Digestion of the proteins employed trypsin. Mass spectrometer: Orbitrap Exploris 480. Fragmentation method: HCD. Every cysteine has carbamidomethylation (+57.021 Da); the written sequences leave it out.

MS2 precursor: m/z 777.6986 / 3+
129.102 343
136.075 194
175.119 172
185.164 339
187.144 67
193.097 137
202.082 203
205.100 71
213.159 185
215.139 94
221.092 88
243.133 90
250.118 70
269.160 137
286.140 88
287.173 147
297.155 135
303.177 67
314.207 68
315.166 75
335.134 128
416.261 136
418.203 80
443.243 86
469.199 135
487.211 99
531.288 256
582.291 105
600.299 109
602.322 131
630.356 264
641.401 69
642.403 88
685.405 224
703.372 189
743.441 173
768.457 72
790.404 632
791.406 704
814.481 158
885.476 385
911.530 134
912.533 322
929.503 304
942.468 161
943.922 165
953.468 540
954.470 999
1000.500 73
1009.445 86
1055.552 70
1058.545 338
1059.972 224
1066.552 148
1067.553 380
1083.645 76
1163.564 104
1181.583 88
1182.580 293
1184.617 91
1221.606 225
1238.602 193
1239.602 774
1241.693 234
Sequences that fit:
1. VLTMSDSDGYVYDPAGIDREK	fairly high, 90%
Modified residues: none
Chemical formula: C100H155N25O37S
Share of listed intensity explained: 18%
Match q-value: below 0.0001
Order taken from the database: V1-L2, S5-V11, P14-K21
Annotated peaks: 129.102 -> y1-H2O; 136.075 -> Y immonium; 185.164 -> a2; 213.159 -> b2; 314.207 -> b3; 443.243 -> y8²⁺; 582.291 -> y10²⁺; 885.476 -> y8; 943.922 -> y17²⁺; 1000.500 -> y9; 1009.445 -> y18²⁺; 1059.972 -> y19²⁺; 1163.564 -> y10
Likely co-fragmented peptide: GGSLGDLYSTADLQR [z=2] - 175.119 -> y1; 202.082 -> b3; 303.177 -> y2; 315.166 -> b4; 416.261 -> y3; 487.211 -> b6; 531.288 -> y4; 600.299 -> b7; 602.322 -> y5; 703.372 -> y6; 790.404 -> y7; 953.468 -> y8; 1066.552 -> y9; 1181.583 -> y10; 1238.602 -> y11